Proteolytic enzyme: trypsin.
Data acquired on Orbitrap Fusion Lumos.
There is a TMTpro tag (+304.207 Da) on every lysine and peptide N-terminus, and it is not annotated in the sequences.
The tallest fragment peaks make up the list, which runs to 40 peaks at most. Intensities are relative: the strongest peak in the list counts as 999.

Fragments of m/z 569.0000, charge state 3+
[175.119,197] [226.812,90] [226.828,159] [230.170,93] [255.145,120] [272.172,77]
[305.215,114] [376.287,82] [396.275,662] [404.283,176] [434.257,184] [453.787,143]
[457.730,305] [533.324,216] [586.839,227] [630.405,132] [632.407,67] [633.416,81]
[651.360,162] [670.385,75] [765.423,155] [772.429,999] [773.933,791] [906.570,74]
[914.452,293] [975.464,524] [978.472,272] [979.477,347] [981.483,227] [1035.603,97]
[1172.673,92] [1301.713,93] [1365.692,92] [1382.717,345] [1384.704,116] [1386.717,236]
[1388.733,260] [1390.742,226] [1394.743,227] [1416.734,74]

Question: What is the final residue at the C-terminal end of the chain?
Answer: R = arginine.

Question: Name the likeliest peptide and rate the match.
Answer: VEHEDIAKR
Reliability: confident

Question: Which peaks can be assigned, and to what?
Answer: {"175.119": "y1", "396.275": "y4^2", "906.570": "y5", "453.787": "y5^2", "1035.603": "y6", "1172.673": "y7", "586.839": "y7^2", "1301.713": "y8", "651.360": "y8^2", "404.283": "b1", "533.324": "b2", "670.385": "b3", "914.452": "b5", "457.730": "b5^2", "376.287": "a1", "305.215": "cleaved tag"}

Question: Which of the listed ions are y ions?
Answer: y1, y4, y5, y6, y7 and y8.

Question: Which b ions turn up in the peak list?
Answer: b1, b2, b3 and b5.